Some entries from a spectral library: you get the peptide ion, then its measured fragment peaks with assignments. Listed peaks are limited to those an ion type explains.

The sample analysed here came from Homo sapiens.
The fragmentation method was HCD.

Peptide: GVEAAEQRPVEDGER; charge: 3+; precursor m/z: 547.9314
129.102,55% <a2>
157.097,24% <b2>
173.092,3% <int EA-CO>
175.119,7% <y1>
183.076,2% <int EA-H2O>
201.086,5% <int EA>
286.139,8% <b3>
357.175,3% <b4>
361.182,23% <y3>
401.191,2% <y7^2+>
476.209,6% <y4>
479.240,9% <y8^2+>
485.246,2% <int AEQR>
534.264,3% <y9-H2O^2+>
534.758,4% <y9-NH3^2+>
541.931,3% <p-H2O^3+>
542.261,4% <p-H2O^3+ isotope>
543.269,30% <y9^2+>
598.785,6% <y10-H2O^2+>
605.251,4% <y5>
607.790,24% <y10^2+>
643.308,48% <y11^2+>
670.313,2% <y12-NH3^2+>
678.827,69% <y12^2+>
734.342,18% <b14^2+>
743.347,100% <y13^2+>
801.371,13% <y7>
Estimated probability: 99%

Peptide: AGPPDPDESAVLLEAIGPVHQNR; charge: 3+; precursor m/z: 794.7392
175.118,12% <y1>
226.118,11% <b3>
310.139,31% <int PPD>
375.702,12% <y6^2+>
404.214,25% <y7^2+>
417.219,11% <y3>
438.197,10% <b5>
460.755,10% <y8^2+>
554.281,13% <y4>
599.265,9% <int PDESAV>
750.399,52% <y6>
752.051,54% <y21^3+>
807.419,100% <y7>
920.504,26% <y8>
973.008,32% <y18^2+>
991.541,27% <y9>
1036.456,9% <b11>
1079.050,25% <y20^2+>
1079.550,40% <y20^2+ isotope>
1120.582,23% <y10>
1233.667,14% <y11>
1346.746,13% <y12>
Estimated probability: 99%

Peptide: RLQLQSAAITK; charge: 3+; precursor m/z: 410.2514
147.113,6% <y1>
199.630,14% <b3^2+>
242.150,8% <int LQ>
248.161,22% <y2>
256.172,7% <b4^2+>
270.193,19% <b2>
350.704,6% <y7-H2O^2+>
354.712,7% <b6-H2O^2+>
361.246,11% <y3>
398.252,100% <b3>
404.249,14% <p-H2O^3+>
432.283,25% <y4>
483.341,13% <a4>
503.320,18% <y5>
511.336,51% <b4>
590.352,88% <y6>
639.397,12% <b5>
701.392,18% <y7-NH3>
718.410,13% <y7>
Estimated probability: 99%